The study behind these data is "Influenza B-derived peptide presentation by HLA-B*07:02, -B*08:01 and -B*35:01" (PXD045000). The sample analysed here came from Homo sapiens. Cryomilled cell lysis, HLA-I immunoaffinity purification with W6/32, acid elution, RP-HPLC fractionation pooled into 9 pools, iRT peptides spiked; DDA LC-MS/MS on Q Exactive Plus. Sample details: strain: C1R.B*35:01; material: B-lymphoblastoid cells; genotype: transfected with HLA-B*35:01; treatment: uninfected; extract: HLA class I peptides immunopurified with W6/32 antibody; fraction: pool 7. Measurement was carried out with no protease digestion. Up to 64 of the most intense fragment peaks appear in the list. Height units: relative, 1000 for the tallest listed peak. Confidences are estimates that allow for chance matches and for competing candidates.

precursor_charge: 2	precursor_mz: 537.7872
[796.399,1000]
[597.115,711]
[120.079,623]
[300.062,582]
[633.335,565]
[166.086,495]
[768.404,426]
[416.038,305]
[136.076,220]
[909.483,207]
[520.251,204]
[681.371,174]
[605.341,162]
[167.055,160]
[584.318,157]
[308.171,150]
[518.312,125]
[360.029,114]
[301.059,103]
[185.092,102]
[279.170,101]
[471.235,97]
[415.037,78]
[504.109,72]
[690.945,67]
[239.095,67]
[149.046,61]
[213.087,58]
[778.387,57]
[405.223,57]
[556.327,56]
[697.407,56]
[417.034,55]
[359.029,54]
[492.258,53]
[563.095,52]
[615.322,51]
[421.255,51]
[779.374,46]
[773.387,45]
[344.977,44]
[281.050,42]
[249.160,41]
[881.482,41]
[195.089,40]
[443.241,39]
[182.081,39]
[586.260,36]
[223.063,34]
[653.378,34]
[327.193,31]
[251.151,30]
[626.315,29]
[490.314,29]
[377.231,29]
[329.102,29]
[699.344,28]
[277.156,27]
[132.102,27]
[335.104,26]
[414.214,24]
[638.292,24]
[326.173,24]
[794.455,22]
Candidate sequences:
1) DPIGHLYIF (near certain)
Modifications: none
Formula: C53H75N11O13
Calculated monoisotopic mass: 1073.5546 Da
Precursor error: +4.9 ppm
Share of listed intensity explained: 61%
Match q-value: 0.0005
Neutral mass: 1073.560 Da
Residues the ladder does not order: D1-P2, G4-H5
Assigned peaks: b7+ (796.40) | immonium F (120.08) | b6+ (633.34) | y1+ (166.09) | a7+ (768.40) | immonium Y (136.08) | b8+ (909.48) | b5+ (520.25) | internal PIGHLY (681.37) | a6+ (605.34) | internal IGH (308.17) | internal PIGHL (518.31) | a2+ (185.09) | y2+ (279.17) | internal GHLY (471.24) | b2+ (213.09) | b7-H2O+ (778.39) | internal PIGH (405.22) | a5+ (492.26) | b6-H2O+ (615.32) | internal IGHL (421.26) | internal LY-CO (249.16) | a8+ (881.48) | internal GH (195.09) | internal HL (251.15) | internal LY (277.16) | internal HLY (414.21) | b3+ (326.17)